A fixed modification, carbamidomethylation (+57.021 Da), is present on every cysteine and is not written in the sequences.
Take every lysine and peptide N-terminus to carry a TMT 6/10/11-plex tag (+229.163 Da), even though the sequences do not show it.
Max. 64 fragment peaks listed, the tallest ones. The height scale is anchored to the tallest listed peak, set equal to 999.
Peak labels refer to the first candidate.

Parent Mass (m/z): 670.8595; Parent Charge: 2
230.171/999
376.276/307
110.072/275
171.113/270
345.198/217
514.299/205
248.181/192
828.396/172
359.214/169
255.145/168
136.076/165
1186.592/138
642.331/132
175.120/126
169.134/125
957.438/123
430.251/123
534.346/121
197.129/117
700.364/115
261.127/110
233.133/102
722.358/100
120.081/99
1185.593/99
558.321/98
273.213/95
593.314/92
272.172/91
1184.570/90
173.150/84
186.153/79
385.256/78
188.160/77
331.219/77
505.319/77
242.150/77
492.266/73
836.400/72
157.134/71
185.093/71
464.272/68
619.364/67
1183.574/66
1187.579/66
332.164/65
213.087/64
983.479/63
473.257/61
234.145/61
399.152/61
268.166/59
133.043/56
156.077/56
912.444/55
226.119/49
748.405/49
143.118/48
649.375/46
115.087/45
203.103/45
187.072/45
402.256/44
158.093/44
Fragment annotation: y1+ +K = 376.276, y2+ +E = 505.319, y3+ +N = 619.364, y4+ +E = 748.405, b1+ +N[Deamidated] = 345.198, b2+ +F = 492.266, b3+ +T = 593.314, b4+ +E = 722.358, b5+ +N = 836.400, a2+ = 464.272, imm. F = 120.081, tag ion = 230.171
Proposed peptide: N[Deamidated]FTENEK - confident, 99%
Elemental formula: C53[13C]8H95N11[15N]2O20; Calculated monoisotopic mass: 1339.7025 Da; Error: +1.4 ppm; From protein: Gamma-glutamyl hydrolase (Ggh, Q9Z0L8); Protein positions: 202-208; Organism: Mus musculus; Measured neutral mass: 1339.704 Da; Residues the ladder does not order: none

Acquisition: organism=Mus musculus. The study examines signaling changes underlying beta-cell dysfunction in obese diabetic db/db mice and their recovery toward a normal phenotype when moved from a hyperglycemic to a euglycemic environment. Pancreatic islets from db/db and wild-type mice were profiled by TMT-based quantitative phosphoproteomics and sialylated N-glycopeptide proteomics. Experimental condition: strain: C57BL/6J; material: pancreatic islets.